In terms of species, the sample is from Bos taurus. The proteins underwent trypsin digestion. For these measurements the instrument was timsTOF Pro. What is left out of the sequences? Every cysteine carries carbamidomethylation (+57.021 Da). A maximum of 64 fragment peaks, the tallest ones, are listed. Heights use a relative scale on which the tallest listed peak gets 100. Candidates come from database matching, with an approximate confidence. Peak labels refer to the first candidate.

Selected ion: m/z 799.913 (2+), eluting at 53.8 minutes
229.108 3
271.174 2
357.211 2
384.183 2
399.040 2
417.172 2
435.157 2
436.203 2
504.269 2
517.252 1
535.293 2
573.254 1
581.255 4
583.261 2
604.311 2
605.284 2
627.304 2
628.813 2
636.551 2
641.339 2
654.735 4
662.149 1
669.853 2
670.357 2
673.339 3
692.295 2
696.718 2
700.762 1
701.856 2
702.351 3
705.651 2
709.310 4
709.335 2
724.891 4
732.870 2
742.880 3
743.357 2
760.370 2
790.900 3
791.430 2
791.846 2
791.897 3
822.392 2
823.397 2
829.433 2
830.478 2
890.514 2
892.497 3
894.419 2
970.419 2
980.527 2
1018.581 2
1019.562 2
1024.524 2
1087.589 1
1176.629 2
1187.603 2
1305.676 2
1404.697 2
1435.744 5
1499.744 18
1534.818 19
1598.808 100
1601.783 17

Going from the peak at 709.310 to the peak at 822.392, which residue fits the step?
gap=113.082; residue=leucine or isoleucine (L/I); residue mass=113.084

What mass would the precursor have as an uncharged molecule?
The m/z less the proton mass (1.00728), all multiplied by 2, is 1597.811 Da.

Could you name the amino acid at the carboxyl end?
K (lysine).

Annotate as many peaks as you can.
581.255: y5
641.339: y12-CH4SO 2+
669.853: y13-CH4SO 2+
670.357: y13-CH4SO 2+ iso1
673.339: y12 2+
692.295: y6-NH3
701.856: y13 2+
709.310: y6
790.900: precursor-H2O 2+
822.392: y7
829.433: y8-CH4SO
890.514: b9
1018.581: b10
1087.589: b11-H2O
1176.629: b12
1305.676: b13
1435.744: y14-CH4SO
1499.744: y14
1598.808: precursor

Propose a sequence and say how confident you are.
VPGPVQQALQSAEM(ox)K, 99%